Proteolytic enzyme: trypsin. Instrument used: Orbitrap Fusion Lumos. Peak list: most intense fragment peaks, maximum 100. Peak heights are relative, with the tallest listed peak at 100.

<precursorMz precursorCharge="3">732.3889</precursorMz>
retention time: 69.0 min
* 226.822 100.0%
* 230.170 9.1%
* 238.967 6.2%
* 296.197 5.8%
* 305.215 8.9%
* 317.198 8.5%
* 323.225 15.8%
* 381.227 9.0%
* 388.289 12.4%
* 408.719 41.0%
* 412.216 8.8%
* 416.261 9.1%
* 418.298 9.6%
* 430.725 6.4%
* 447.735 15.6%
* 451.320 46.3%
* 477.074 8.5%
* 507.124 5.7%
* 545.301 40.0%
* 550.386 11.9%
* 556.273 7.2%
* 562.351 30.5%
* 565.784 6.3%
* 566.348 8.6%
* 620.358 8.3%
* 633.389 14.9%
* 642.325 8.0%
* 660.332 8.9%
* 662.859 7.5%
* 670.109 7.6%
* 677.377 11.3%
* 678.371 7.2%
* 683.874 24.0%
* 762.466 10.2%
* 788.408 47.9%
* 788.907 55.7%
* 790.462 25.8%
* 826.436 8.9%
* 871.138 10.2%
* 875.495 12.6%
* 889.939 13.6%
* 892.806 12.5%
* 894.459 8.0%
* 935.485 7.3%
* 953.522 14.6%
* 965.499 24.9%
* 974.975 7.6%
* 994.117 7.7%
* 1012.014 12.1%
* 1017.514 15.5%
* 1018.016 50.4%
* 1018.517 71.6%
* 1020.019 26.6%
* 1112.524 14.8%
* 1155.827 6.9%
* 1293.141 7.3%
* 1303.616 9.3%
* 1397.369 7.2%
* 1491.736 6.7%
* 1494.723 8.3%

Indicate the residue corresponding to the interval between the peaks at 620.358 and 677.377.
Observed difference: 57.019. Matching residue: glycine (G). Residue mass: 57.021.

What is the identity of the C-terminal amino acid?
Arginine, i.e. R.

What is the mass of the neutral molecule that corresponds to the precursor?
Subtract 1.00728 from the m/z and multiply the result by 3: 2194.145 Da.

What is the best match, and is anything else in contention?
(+304.21)-LSDGIYLPTDRN(+0.98)EAIGR
Probability: 99%
Other candidates: n/a

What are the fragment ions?
416.26 y4 | 545.30 y5 | 660.33 y6 | 408.72 y7++ | 788.41 y14++ | 418.30 b1 | 620.36 b3 | 677.38 b4 | 790.46 b5 | 953.52 b6 | 642.33 y6-H2O | 1112.52 y10-NH3 | 556.27 y10-H2O++ | 762.47 a5 | 305.22 whole tag | 788.91 y14++ isotope